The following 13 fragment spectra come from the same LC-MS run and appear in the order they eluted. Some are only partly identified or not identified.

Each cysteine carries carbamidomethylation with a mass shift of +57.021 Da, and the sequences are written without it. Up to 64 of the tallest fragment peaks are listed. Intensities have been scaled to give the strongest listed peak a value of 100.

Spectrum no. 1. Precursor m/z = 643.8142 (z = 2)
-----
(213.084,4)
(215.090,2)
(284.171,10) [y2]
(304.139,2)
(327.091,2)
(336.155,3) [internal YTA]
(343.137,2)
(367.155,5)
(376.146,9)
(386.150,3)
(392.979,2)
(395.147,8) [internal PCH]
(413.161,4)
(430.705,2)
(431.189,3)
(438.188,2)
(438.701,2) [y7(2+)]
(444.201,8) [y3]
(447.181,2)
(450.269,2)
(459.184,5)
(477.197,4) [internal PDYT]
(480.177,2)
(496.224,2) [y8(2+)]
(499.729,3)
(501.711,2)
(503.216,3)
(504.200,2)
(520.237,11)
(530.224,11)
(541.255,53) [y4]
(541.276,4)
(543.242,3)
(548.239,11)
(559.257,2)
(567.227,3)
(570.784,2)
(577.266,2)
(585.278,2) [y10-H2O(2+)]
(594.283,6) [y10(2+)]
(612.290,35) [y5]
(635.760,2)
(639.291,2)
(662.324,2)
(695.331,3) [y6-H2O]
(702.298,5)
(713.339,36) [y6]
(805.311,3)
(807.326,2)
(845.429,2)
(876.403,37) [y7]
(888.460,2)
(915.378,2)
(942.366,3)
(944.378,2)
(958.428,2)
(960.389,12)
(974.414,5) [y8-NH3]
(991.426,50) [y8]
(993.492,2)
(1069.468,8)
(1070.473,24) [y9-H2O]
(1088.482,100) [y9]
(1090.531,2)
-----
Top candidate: VVPDYTAPCHK, probability 99%
PTMs: only the fixed ones; Chemical formula: C57H87N15O17S; Observed mass: 1285.614 Da

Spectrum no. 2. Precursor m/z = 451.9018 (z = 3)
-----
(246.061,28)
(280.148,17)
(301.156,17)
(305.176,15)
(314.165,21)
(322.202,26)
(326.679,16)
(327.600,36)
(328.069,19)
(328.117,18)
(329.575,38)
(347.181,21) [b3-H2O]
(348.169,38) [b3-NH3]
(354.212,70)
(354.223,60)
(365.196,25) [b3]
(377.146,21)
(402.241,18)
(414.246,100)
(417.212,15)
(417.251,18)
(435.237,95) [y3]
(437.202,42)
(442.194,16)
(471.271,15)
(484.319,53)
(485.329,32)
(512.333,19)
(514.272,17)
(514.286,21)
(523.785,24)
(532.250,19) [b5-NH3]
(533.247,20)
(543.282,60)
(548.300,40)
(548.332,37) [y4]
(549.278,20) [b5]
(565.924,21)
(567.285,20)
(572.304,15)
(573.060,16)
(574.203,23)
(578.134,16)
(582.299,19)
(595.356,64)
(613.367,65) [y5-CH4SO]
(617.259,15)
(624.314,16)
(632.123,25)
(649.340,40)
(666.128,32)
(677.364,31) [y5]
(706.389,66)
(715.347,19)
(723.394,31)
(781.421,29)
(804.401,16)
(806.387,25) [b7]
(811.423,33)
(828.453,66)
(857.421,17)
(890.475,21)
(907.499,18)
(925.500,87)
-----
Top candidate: LNHPSQELM[+15.9949]LR, probability 98%
PTMs: oxidation on M9; Chemical formula: C57H96N18O18S; Observed mass: 1352.684 Da

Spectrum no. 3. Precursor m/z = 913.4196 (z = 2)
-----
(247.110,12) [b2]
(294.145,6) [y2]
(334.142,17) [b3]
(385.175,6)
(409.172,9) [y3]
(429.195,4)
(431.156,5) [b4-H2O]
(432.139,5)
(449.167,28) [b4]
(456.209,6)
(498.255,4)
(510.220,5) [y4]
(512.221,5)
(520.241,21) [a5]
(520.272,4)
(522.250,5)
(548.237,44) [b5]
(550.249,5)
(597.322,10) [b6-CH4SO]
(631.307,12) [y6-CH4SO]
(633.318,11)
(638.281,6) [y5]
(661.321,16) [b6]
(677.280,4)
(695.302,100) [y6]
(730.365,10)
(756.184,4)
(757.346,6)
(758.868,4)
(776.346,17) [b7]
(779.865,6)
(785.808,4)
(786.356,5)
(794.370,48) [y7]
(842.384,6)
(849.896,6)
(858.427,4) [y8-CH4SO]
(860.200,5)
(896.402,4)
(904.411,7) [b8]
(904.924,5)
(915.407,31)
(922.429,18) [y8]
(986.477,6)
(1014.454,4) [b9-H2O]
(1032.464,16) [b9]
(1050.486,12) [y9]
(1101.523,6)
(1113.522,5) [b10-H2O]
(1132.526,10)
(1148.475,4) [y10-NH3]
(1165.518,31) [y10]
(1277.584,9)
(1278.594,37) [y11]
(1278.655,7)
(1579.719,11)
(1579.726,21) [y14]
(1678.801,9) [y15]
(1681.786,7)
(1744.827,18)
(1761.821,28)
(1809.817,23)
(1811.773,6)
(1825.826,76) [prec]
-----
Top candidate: M[+15.9949]VSDVLDQQVGQTDM[+15.9949]K, probability 99%
PTMs: oxidation on M1 and oxidation on M15; Chemical formula: C73H124N20O30S2; Observed mass: 1824.825 Da

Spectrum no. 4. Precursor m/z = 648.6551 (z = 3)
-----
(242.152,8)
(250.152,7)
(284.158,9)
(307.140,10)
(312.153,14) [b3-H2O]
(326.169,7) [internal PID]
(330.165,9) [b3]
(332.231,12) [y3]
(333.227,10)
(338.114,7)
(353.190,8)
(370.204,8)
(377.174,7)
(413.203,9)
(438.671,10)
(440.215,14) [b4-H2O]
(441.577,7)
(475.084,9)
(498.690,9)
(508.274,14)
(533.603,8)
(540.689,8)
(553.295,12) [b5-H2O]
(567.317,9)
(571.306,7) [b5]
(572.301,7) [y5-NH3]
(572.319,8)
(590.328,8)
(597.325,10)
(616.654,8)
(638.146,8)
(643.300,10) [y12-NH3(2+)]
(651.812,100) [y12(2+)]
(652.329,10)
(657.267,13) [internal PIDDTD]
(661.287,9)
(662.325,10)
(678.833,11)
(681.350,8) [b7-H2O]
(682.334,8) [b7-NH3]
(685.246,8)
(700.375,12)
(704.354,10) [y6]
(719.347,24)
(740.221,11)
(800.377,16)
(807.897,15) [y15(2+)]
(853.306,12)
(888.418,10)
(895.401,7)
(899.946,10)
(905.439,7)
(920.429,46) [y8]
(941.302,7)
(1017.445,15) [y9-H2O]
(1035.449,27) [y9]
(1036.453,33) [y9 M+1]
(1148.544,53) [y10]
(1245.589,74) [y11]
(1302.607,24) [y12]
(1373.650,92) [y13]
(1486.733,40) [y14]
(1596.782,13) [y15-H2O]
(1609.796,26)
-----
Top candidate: ESLQLAGPIDDTDQEGKK, probability 99%
PTMs: none; Chemical formula: C81H134N22O33; Observed mass: 1942.943 Da

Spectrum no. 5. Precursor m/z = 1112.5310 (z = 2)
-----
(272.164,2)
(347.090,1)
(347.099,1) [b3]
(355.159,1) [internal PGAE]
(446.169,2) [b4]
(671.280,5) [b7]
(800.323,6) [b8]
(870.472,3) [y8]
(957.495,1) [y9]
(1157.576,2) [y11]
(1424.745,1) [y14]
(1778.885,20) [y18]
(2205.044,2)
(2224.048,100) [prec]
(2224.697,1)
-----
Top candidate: GECVPGAEPVAAESPSEITAPR, probability 90%
PTMs: only the fixed ones; Chemical formula: C93H150N26O35S; Observed mass: 2223.047 Da

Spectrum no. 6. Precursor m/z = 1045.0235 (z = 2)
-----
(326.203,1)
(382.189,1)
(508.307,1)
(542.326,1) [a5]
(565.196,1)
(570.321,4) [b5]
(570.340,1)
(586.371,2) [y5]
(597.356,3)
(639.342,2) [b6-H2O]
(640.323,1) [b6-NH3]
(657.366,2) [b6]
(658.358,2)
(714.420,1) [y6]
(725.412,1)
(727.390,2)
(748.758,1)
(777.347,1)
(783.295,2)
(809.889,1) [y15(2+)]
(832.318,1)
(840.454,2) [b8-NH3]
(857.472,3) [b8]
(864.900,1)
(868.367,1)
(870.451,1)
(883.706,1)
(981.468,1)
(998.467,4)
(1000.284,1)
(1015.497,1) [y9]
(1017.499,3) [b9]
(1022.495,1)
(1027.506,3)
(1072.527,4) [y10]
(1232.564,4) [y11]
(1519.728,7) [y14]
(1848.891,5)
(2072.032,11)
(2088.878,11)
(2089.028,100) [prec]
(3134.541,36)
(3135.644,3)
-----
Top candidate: LQTQVSSLCGEDGQLGQLR, probability 90%
PTMs: only the fixed ones; Chemical formula: C85H145N27O32S; Observed mass: 2088.032 Da

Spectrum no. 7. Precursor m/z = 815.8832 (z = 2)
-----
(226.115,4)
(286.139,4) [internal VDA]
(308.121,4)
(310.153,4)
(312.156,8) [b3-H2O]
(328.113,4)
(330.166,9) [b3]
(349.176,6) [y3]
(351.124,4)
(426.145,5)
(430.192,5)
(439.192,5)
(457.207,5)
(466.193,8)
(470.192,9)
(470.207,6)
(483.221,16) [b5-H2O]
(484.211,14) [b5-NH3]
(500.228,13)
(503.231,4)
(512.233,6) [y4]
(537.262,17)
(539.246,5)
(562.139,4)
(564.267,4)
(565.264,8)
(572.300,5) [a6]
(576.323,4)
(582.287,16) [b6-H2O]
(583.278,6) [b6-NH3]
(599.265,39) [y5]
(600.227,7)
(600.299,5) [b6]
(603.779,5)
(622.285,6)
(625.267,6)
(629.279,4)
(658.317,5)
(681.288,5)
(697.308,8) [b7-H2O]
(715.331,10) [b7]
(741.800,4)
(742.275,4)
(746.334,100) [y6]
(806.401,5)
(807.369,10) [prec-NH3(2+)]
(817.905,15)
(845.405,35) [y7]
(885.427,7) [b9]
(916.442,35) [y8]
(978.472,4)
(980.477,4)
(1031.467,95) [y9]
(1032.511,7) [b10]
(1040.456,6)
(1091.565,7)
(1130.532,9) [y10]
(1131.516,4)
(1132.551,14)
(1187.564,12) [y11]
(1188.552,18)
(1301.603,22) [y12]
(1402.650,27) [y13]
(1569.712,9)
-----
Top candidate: EVTNGVDAVFSYSDK, probability 99%
PTMs: none; Chemical formula: C71H107N17O27; Observed mass: 1629.752 Da

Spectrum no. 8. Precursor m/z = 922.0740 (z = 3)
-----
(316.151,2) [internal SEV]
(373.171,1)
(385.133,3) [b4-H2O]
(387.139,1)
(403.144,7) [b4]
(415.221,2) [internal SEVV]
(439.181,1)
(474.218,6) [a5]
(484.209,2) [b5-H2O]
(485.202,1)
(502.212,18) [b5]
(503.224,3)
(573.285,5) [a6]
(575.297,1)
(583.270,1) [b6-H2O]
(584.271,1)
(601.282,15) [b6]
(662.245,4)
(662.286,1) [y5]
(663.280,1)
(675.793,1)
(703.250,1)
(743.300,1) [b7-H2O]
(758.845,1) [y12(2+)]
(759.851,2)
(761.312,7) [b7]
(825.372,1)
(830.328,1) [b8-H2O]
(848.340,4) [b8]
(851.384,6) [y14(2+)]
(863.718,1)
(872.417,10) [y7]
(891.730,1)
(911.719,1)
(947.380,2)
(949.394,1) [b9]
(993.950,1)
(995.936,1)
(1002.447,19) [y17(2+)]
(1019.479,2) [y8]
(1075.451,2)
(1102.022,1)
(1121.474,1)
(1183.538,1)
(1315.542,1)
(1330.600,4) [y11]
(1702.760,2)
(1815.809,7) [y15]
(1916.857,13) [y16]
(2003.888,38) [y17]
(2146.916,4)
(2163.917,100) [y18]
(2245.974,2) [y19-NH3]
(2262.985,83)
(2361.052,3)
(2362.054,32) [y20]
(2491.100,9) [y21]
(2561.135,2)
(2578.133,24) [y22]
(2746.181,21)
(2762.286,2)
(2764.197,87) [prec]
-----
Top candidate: GESEVVCSTNGQWSHSFPICEEPK, probability 99%
PTMs: only the fixed ones; Chemical formula: C117H174N32O42S2; Observed mass: 2763.200 Da

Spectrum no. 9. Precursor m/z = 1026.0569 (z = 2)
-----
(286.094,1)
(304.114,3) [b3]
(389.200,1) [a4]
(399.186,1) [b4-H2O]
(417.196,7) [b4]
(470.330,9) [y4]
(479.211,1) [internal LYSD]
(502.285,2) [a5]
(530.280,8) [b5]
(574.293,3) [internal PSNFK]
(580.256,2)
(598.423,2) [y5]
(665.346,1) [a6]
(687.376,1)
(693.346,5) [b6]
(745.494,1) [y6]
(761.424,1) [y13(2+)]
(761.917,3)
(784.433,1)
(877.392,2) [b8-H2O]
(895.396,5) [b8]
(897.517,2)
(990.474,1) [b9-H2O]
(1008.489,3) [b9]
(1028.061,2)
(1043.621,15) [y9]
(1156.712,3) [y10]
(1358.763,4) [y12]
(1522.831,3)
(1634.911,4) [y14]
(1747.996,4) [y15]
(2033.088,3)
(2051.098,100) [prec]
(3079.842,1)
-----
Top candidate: SSEILYSDLPSNFKPIIK, probability 50%; or SSEIIYSDLPSNFKPIIK, probability 50%
Mass alone cannot separate the I and L versions.
Observed mass: 2050.099 Da

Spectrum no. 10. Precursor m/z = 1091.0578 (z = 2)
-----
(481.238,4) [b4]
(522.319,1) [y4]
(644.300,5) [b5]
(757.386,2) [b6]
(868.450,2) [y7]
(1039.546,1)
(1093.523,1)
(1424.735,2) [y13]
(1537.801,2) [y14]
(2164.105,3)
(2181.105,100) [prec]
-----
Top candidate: [-17.0265]-QQQLYLGSELGISQMPLHR, probability 90%
PTMs: cyclisation to pyroglutamate on the N-terminus; Chemical formula: C96H153N27O29S; Observed mass: 2180.101 Da

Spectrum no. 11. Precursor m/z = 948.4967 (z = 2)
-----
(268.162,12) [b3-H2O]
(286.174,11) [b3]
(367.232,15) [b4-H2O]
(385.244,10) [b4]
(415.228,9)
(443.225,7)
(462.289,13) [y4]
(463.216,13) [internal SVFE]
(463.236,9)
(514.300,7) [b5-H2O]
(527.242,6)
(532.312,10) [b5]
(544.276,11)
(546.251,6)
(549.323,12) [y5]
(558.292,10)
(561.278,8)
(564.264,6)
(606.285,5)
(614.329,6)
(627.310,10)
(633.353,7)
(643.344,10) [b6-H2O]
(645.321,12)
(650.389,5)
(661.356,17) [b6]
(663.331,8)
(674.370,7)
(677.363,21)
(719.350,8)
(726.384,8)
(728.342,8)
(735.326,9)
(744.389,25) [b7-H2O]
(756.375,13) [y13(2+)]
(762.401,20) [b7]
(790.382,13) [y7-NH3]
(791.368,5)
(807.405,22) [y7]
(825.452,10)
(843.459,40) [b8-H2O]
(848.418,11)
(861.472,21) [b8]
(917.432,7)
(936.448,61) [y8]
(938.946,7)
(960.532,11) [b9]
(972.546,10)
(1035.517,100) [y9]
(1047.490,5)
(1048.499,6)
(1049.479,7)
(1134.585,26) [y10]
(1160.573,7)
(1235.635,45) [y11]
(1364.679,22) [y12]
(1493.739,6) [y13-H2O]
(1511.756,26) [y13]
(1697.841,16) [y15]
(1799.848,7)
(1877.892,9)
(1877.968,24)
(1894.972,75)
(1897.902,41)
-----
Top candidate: VVSVFETVVEEESTLTK, probability 99%
PTMs: none; Chemical formula: C84H138N18O31; Observed mass: 1894.979 Da

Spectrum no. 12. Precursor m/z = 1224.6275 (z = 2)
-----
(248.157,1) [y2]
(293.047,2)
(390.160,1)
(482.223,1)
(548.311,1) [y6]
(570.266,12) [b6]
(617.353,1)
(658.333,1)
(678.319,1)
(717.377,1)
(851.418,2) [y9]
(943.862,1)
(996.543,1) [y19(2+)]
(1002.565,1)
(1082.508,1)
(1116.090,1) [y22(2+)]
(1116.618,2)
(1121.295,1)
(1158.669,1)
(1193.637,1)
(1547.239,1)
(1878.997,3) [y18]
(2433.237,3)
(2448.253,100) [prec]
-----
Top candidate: GCPAALPLVNIYNTLGM[+15.9949]VGAATTK, probability 90%
PTMs: oxidation on M17; Chemical formula: C107H178N28O33S2; Observed mass: 2447.240 Da

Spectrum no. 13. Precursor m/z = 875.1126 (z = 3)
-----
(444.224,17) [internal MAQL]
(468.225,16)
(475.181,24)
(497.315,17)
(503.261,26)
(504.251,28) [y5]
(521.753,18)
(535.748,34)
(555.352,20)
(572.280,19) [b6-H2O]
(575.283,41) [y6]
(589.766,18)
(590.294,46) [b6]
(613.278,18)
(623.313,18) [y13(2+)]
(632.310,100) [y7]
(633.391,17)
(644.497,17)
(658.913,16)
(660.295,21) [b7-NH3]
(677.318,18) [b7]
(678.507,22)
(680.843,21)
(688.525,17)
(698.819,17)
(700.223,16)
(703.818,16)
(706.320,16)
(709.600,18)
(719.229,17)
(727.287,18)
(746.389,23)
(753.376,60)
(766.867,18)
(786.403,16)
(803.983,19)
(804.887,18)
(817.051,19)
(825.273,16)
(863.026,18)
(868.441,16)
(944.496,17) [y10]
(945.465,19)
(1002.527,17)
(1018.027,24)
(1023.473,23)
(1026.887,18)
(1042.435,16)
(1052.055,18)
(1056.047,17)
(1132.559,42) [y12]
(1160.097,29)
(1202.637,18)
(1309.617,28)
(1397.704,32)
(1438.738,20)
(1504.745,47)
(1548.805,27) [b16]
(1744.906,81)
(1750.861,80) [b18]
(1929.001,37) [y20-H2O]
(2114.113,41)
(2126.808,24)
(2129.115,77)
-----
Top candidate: GSNLAFSPYGVATILGMAQLGAGGNTR, probability 90%
PTMs: none; Chemical formula: C114H183N33O36S; Observed mass: 2622.316 Da

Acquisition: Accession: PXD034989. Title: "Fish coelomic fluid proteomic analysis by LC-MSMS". Proteolytic enzyme: trypsin. The instrument in this experiment was timsTOF Pro.